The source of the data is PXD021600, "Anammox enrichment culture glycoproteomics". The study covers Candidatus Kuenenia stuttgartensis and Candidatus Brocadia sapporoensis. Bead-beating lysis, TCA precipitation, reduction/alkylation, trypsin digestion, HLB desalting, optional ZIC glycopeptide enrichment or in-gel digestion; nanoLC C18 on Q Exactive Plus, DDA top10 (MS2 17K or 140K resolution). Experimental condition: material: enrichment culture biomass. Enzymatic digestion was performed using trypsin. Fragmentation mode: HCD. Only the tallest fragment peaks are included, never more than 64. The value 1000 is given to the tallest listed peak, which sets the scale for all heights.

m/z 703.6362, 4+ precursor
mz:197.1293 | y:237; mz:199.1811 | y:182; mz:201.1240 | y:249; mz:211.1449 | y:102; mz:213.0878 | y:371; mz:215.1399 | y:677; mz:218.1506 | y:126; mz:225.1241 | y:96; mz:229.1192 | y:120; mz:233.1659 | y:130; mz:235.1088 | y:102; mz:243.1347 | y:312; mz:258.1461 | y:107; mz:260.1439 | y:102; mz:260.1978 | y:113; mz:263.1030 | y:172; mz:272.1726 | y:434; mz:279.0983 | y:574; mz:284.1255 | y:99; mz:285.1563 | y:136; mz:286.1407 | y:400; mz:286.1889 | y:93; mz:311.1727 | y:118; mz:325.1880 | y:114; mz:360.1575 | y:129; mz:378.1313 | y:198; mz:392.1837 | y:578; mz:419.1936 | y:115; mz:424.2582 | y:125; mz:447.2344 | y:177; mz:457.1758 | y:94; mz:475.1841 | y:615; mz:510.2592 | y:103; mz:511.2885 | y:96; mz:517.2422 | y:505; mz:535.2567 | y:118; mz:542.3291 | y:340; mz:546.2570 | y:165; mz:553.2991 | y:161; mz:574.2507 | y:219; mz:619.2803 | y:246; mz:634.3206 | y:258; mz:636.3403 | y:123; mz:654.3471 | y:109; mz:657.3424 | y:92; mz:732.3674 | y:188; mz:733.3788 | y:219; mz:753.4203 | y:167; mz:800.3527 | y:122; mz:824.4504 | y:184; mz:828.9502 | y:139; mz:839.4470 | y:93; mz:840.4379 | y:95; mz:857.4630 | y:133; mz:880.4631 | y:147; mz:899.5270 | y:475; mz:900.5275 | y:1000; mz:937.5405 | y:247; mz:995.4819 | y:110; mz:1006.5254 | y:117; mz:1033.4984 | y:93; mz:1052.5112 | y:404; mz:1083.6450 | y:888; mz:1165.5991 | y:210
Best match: MKSPVNLSIGQPDFDVPGEIKEVAIK, uncertain, 60%
Assigned peaks: 1083.6450 (y10), 542.3291 (y10^2+), 828.9502 (y15^2+), 857.4630 (b8), 260.1978 (y2), 260.1439 (b2), 840.4379 (b8-17), 839.4470 (b8-18), 657.3424 (b6)